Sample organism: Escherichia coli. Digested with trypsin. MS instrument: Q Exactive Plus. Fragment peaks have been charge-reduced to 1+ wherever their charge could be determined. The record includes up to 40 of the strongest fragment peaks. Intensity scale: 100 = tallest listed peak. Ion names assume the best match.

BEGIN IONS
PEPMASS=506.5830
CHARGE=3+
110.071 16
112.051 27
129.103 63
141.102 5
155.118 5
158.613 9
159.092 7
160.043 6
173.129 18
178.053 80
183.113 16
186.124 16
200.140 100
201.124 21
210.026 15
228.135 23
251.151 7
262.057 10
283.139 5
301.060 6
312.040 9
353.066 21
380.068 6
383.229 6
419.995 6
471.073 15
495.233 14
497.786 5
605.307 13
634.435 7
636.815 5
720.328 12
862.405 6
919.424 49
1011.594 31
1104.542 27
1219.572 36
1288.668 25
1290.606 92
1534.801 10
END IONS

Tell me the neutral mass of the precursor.
1516.727 Da, i.e. (m/z − 1.00728) × 3.

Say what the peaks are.
129.103 is y1-H2O, 159.092 is imm W, 186.124 is internal-GK, 200.140 is a2, 228.135 is b2, 605.307 is y5, 720.328 is y6, 862.405 is y8, 919.424 is y9, 1104.542 is y11, 1219.572 is y12, 1290.606 is y13

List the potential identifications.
{"NLADGKGAADGTNWK": 0.99}